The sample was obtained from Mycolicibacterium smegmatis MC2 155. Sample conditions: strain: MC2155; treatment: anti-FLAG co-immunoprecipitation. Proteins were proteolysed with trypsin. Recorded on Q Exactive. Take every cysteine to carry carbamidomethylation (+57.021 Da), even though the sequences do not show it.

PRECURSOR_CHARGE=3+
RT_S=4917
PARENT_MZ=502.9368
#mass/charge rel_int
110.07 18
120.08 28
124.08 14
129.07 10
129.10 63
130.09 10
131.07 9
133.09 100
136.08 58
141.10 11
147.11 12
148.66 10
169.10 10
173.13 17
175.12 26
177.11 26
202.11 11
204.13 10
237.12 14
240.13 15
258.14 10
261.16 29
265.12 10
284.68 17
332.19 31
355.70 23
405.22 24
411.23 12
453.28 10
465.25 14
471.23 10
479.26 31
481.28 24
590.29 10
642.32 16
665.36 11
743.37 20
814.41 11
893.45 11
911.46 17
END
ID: EKAGLPPATYFAGGK (confident)
Modified residues: none | Theoretical neutral mass: 1505.7878 Da | Mass error: +0.5 ppm | Backbone bonds with an ion: 10 of 14 | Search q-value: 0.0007 | Protein match: Glycerol kinase (glpK, I7FVN6) | Protein positions: 125-139 | Organism: Mycolicibacterium smegmatis | Measured neutral mass: 1505.789 Da | Order not shown by the fragments: E1-K2, A3-P6
Assignments: y1 +K at 147.11 | y2 +G at 204.13 | y3 +G at 261.16 | y4 +A at 332.19 | y5 +F at 479.26 | y5^2+ at 240.13 | y6 +Y at 642.32 | y7 +T at 743.37 | y8 +A at 814.41 | y9 +P at 911.46 | b2 +EK at 258.14 | y1-H2O at 129.10 | y1-NH3 at 130.09 | y9-H2O at 893.45 | b5-H2O at 481.28 | internal-AG at 129.07 | internal-PA-CO at 141.10 | internal-PA at 169.10 | internal-TY-CO at 237.12 | internal-TY at 265.12 | immonium F at 120.08 | immonium Y at 136.08